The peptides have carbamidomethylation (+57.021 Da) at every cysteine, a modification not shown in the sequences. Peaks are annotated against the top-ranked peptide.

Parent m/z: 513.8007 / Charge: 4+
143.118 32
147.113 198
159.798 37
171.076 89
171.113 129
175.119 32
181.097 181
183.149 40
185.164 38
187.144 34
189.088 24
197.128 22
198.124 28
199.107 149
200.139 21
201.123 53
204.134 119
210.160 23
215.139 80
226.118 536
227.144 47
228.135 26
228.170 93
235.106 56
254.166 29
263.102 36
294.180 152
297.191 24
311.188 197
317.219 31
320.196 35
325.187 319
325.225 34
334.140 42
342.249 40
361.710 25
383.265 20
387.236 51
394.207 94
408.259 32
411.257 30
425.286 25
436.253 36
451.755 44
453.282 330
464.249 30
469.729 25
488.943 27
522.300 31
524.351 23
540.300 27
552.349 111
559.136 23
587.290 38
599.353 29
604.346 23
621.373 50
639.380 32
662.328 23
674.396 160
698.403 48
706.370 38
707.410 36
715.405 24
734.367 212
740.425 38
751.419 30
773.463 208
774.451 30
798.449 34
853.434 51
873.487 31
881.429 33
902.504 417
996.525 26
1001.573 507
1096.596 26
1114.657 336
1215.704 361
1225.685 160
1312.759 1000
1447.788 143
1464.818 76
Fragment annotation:
147.11  y1
204.13  y2
317.22  y3
294.18  y5^2
674.40  y6
773.46  y7
387.24  y7^2
902.50  y8
451.76  y8^2
1001.57  y9
1114.66  y10
1215.70  y11
1312.76  y12
707.41  y13^2
228.17  b2
325.23  b3
453.28  b4
227.14  b4^2
552.35  b5
639.38  b6
320.20  b6^2
740.43  b7
599.35  y11-H2O^2
698.40  y13-H2O^2
210.16  b2-H2O
436.25  b4-NH3
621.37  b6-H2O
311.19  b6-H2O^2
361.71  b7-H2O^2
425.29  a4
143.12  LG-CO internal
171.08  ST-H2O internal
171.11  LG internal
181.10  TP-H2O internal
187.14  TL-CO internal
189.09  ST internal
197.13  VP internal
198.12  PQ-CO internal
199.11  TP internal
200.14  QV-CO internal
215.14  TL internal
226.12  PQ internal
228.14  QV internal
325.19  VPQ internal
411.26  PTLV internal
540.30  PTLVE internal
Shortlist: {"KVPQVSTPTLVEVSRNLGK": "very high"}
PTMs: none
Monoisotopic mass: 2051.1739 Da
Mass error: -0.1 ppm
Matched intensity: 79%
Organism: Homo sapiens
Precursor neutral mass: 2051.174 Da
Residues whose order the peaks leave open: K1-V2, R15-N16

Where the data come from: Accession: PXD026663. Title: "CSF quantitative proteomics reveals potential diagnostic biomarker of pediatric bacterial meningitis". Source species: Homo sapiens. Conditions of this sample: material: cerebrospinal fluid. Cleavage enzyme: trypsin. Instrument: Q Exactive. Processing: isotope clusters collapsed and converted to charge 1; other peaks left as measured.